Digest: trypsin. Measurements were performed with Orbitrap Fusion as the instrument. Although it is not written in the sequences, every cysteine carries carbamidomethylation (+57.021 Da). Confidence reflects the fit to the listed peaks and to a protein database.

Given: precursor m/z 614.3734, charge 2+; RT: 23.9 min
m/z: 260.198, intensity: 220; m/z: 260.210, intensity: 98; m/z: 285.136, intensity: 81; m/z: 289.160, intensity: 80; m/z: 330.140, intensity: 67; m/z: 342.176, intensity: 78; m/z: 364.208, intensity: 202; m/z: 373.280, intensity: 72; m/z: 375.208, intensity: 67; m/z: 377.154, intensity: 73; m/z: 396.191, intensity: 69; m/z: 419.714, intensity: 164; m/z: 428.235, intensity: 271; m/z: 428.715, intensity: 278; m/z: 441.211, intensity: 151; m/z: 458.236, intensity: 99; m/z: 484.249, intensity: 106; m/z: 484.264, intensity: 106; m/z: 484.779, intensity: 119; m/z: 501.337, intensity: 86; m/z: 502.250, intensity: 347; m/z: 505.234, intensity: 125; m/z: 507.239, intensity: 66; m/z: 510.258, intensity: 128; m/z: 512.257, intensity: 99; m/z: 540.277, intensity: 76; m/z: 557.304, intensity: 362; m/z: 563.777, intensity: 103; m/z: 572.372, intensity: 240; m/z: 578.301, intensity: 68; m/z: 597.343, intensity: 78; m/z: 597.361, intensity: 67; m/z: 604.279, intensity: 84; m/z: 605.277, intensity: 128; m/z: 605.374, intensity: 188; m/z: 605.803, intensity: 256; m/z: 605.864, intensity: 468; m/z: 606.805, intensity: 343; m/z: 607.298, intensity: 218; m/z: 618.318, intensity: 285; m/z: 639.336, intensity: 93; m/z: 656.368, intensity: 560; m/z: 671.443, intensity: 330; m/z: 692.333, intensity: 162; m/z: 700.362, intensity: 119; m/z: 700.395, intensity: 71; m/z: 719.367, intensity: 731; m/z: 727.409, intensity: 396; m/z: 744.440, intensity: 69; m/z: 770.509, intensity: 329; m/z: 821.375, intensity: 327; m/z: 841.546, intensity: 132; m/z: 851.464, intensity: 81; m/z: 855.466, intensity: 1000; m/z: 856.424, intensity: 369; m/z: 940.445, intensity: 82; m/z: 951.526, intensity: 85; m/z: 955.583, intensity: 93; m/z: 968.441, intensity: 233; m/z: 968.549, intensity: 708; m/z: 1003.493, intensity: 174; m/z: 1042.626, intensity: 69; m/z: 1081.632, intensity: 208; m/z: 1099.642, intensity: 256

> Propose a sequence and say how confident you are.
KGSNAVVAQLIK (99%)

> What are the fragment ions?
y2 = 260.198, internal-GSNA = 330.140, b8^2 = 364.208, y3 = 373.280, b9^2 = 428.235, b5-NH3 = 441.211, b5 = 458.236, b10^2 = 484.779, y4 = 501.337, b6-NH3 = 540.277, b6 = 557.304, y5 = 572.372, p-H2O^2 = 605.374, p-NH3^2 = 605.864, b7-NH3 = 639.336, b7 = 656.368, y6 = 671.443, b8 = 727.409, y7 = 770.509, y8 = 841.546, b9 = 855.466, b10-NH3 = 951.526, y9 = 955.583, b10 = 968.549, y10 = 1042.626, b11 = 1081.632, y11 = 1099.642

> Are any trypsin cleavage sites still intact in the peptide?
Missed sites: 1, after K1.

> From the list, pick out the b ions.
b5, b6, b7, b8, b9, b10 and b11.